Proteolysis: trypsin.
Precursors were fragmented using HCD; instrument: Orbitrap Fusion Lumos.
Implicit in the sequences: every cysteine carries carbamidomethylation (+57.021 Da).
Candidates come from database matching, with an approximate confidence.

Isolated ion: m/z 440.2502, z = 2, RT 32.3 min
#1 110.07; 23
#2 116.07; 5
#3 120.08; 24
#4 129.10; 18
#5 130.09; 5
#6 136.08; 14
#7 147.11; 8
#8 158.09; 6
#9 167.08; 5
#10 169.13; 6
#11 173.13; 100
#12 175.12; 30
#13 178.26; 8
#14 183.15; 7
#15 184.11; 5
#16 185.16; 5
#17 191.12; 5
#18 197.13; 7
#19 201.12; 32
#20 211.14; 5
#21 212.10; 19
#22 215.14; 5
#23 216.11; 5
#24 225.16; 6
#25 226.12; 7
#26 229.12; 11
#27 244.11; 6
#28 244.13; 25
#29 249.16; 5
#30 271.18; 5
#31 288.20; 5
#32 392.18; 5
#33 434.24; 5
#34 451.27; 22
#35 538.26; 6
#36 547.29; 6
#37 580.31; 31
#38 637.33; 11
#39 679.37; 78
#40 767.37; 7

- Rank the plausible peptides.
  SIVEYLR
Estimated probability: 0.98

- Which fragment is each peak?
  175.12 [y1+], 288.20 [y2+], 451.27 [y3+], 580.31 [y4+], 679.37 [y5+], 201.12 [b2+], 158.09 [y1-NH3+], 271.18 [y2-NH3+], 434.24 [y3-NH3+], 173.13 [a2+], 229.12 [int. VE], 392.18 [int. VEY], 136.08 [imm Y]

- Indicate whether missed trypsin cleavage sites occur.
  No site was missed.

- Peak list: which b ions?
  b2.